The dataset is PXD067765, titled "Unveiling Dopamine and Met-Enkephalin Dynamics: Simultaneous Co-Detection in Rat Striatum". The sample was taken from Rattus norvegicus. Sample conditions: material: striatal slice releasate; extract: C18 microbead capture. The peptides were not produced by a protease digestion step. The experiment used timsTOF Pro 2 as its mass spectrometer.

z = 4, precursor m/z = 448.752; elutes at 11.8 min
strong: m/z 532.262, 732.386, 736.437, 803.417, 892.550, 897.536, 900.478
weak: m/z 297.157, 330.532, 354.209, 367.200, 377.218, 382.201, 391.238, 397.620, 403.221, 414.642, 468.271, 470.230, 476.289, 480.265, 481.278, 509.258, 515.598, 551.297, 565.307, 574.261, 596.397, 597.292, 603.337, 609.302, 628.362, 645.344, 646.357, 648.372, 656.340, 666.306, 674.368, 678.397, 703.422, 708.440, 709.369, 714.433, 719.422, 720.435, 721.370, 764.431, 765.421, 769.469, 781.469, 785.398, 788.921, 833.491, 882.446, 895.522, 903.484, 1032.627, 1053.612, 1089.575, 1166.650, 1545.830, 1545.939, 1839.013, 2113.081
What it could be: {"RRAPSPVKPASLERVE": "confident"}
Explained intensity: 60% | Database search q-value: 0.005 | Measured neutral mass: 1790.979 Da | Order not shown by the fragments: R1-P4, S5-V7, V15-E16
Ion assignments: 330.532 (b9³⁺), 354.209 (b10³⁺), 367.200 (b3-NH3), 403.221 (y3), 481.278 (b4), 532.262 (y4), 551.297 (b5-NH3), 565.307 (b11-H2O²⁺), 645.344 (y5), 646.357 (y5 isotope), 648.372 (b6-NH3), 656.340 (y12²⁺), 732.386 (y6), 736.437 (a7), 764.431 (b7), 785.398 (y7-H2O), 803.417 (y7), 882.446 (y8-H2O), 892.550 (b8), 900.478 (y8), 1545.939 (b14)